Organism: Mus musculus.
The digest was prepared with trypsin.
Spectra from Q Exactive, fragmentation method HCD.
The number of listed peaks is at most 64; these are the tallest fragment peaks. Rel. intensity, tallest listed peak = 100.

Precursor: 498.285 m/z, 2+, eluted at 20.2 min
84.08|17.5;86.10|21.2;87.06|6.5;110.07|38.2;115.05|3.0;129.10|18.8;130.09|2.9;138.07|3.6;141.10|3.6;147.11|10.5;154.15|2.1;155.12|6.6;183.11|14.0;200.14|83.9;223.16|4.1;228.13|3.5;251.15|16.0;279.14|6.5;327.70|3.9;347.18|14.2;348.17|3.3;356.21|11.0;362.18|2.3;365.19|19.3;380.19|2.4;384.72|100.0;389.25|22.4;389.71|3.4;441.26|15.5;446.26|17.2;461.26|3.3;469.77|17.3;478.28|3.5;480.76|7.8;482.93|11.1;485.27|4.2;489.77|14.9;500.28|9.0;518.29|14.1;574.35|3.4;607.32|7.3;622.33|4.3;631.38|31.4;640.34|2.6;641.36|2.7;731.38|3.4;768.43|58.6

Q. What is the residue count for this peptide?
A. Length: 7 residues.

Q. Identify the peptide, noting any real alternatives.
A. NIHLEK(gg)K 99%

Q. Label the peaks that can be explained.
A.
mz,ion
147.11,y1
389.25,y2
518.29,y3
631.38,y4
768.43,y5
384.72,y5++
441.26,y6++
228.13,b2
365.19,b3
478.28,b4
607.32,b5
129.10,y1-H2O
130.09,y1-NH3
500.28,y3-H2O
347.18,b3-H2O
348.17,b3-NH3
87.06,a1
200.14,a2
489.77,p-NH3++
223.16,int(IH-CO)
251.15,int(IH)
362.18,int(HLE-H2O)
380.19,int(HLE)
485.27,int(LEK(gg))
622.33,int(HLEK(gg))
84.08,imm K-NH3
86.10,imm L/I
110.07,imm H

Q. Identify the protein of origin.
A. Macrophage colony-stimulating factor 1 receptor (Csf1r, P09581), residues 699 to 705.

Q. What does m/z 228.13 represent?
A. The m/z 228.13 peak is b2, meaning the first 2 residues (NI), charge 1+.

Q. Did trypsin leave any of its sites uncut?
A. Zero missed sites.

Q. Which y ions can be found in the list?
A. y1, y2, y3, y4, y5 and y6.